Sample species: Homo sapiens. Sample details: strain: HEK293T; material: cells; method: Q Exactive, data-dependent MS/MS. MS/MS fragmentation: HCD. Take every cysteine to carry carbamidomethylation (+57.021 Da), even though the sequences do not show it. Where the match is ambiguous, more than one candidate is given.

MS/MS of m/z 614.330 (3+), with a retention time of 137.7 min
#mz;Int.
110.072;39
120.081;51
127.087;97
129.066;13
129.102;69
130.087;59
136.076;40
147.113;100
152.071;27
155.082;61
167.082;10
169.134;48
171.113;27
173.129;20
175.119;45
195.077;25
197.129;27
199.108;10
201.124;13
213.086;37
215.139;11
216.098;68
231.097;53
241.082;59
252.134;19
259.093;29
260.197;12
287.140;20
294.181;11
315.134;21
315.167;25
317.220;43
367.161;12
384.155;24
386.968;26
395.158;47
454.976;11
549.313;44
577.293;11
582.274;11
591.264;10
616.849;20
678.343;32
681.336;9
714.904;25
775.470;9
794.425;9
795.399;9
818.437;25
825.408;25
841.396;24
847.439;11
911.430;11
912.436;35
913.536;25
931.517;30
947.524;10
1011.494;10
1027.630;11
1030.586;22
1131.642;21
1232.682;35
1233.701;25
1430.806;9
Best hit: EEGPPVTTVLTREDGLK, probability 99%
Mods: none
Monoisotopic mass: 1839.9578 Da
Explained intensity: 37%
Species: Homo sapiens
Neutral mass: 1839.968 Da
Order taken from the database: G3-P4, P5-V6, T11-D14
Fragment matches: y1-H2O 129.10; y1-NH3 130.09; y1 147.11; a2 231.10; b2-H2O 241.08; int GPP 252.13; b2 259.09; y2 260.20; int PPV 294.18; y3 317.22; b4-H2O 395.16; y11²⁺ 616.85; y13²⁺ 714.90; y7 818.44; y8 931.52; y9 1030.59; y10 1131.64; y11 1232.68